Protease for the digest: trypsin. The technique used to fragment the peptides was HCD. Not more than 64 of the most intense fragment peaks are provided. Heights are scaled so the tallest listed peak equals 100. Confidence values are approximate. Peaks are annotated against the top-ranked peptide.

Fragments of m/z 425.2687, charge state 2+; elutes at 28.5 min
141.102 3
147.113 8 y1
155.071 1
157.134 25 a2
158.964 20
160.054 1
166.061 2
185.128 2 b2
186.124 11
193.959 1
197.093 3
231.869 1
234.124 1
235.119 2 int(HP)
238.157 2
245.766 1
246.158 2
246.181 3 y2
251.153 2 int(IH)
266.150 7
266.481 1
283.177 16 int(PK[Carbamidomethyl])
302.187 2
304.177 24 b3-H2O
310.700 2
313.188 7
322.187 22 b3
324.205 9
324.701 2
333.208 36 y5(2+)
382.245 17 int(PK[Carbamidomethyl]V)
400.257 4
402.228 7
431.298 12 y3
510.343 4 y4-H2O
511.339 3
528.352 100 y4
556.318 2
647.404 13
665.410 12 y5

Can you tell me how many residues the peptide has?
It has 7 residues.

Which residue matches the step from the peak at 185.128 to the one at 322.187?
Subtraction gives 137.059, which matches the residue mass of histidine (H) (137.059).

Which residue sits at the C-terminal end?
Lysine [K].

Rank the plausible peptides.
AIHPK[Carbamidomethyl]VK
Confidence: high
Lower-ranked matches: none close

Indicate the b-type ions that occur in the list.
b2 and b3.

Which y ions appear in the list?
y1, y2, y3, y4 and y5.

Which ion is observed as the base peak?
m/z 528.352 corresponds to y4, i.e. the last 4 residues (PKVK), charge 1+.

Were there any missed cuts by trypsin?
No site was missed.